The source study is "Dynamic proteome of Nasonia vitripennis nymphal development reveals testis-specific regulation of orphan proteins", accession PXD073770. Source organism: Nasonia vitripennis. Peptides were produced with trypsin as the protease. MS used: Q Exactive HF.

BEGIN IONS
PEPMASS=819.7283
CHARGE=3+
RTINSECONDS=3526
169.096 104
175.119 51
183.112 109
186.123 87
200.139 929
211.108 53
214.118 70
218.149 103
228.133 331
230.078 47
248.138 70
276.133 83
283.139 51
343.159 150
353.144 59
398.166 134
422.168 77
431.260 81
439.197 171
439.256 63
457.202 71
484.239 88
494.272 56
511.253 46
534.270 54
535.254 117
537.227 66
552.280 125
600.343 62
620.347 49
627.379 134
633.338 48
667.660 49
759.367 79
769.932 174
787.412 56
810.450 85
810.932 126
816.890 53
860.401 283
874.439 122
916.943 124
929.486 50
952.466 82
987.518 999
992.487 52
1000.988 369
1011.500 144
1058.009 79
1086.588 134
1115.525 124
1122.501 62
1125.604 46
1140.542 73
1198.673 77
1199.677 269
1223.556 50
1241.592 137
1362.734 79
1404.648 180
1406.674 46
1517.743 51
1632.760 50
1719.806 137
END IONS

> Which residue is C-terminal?
K = lysine.

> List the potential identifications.
NIDNPAISDIYTEHSC[+57.0215]PVNVAK (0.99)

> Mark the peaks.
[(218.15, "y2"), (431.26, "y4"), (627.38, "y6"), (787.41, "y7"), (874.44, "y8"), (1011.50, "y9"), (1140.54, "y10"), (1241.59, "y11"), (1404.65, "y12"), (1517.74, "y13"), (759.37, "y13++"), (1632.76, "y14"), (816.89, "y14++"), (1719.81, "y15"), (860.40, "y15++"), (916.94, "y16++"), (952.47, "y17++"), (1000.99, "y18++"), (1058.01, "y19++"), (1115.53, "y20++"), (228.13, "b2"), (343.16, "b3"), (457.20, "b4"), (211.11, "b2-NH3"), (439.20, "b4-H2O"), (537.23, "b5-NH3"), (200.14, "a2"), (169.10, "int(PA)"), (186.12, "int(VN-CO)"), (214.12, "int(VN)"), (230.08, "int(DN)"), (283.14, "int(NPA)"), (398.17, "int(DNPA)"), (484.24, "int(PAISD)")]

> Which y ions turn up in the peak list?
y2, y4, y6, y7, y8, y9, y10, y11, y12, y13, y14, y15, y16, y17, y18, y19 and y20.